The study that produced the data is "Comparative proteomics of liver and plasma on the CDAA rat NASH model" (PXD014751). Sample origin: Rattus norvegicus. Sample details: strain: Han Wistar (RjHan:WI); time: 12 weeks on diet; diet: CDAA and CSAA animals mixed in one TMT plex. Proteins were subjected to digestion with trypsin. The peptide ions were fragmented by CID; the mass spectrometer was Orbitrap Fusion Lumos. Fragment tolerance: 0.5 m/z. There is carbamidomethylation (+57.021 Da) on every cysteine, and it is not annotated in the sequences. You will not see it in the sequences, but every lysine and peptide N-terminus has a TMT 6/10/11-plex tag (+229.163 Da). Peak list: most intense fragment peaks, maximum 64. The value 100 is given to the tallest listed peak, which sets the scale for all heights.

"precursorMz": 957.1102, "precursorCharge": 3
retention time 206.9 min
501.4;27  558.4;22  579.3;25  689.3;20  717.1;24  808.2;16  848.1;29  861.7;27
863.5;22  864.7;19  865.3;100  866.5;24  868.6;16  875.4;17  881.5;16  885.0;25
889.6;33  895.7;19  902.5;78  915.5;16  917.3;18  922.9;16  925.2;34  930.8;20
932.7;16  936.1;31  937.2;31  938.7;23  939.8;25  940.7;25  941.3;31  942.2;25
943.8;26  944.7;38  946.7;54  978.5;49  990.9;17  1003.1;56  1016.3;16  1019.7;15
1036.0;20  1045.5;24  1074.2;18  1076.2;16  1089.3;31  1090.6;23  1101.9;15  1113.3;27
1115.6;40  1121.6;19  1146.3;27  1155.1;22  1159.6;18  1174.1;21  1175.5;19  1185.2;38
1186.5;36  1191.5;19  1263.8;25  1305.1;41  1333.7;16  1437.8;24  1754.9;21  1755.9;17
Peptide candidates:
1) VGDGMSLGNDFDVFAHIGNDTSESR | 0.99
Mods: only the fixed ones; Theoretical neutral mass: 2868.3187 Da; Mass error: -3.5 ppm; Intensity explained: 42%; From protein: Protein-glutamine gamma-glutamyltransferase 2 (Tgm2, Q9WVJ6); Protein positions: 479-503; Protein's organism: Rattus norvegicus; Residues whose order the peaks leave open: V1-D3, G4-M5, S6-L7, G8-D10, F11-D12, G18-D20, T21-R25
Fragment assignments:
579.3	y5
865.3	y8
978.5	y9
1115.6	y10
1186.5	y11
1333.7	y12
717.1	y13++
990.9	y18++
1185.2	y22++
501.4	b3
689.3	b5
889.6	b7
1175.5	b10
1437.8	b12
1754.9	b15
946.7	b16++
1003.1	b17++
1146.3	b20++
558.4	b4 or y10++
848.1	y15++ or y24+++
866.5	y8 isotope
1755.9	b15 isotope